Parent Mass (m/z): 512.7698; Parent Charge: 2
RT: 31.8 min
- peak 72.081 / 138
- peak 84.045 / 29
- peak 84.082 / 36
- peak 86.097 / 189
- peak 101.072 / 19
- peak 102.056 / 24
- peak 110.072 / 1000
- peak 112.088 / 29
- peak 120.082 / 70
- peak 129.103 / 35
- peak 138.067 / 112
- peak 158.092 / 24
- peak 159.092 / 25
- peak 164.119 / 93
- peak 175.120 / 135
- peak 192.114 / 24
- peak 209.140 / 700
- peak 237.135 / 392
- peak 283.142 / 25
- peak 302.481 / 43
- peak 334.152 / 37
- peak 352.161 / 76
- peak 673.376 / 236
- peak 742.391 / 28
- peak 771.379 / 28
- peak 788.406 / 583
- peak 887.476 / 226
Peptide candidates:
1. HVN(deam)GAWLAR 65%
2. HVN(deam)GAWIAR 30%
I/L variants: identical fragment masses.
Neutral mass: 1023.525 Da
Marked peaks, taking the likeliest candidate:
72.081: immonium V
86.097: immonium L/I
110.072: immonium H
112.088: immonium R-NH3
158.092: y1-NH3
159.092: immonium W
175.120: y1
209.140: a2
237.135: b2
334.152: b3-H2O
352.161: b3
673.376: y6
771.379: y7-NH3
788.406: y7
887.476: y8

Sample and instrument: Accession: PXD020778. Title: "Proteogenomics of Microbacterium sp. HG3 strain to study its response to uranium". The material is from Microbacterium sp. Conditions of this sample: strain: HG3. Cleavage enzyme: trypsin. Instrument: Q Exactive HF.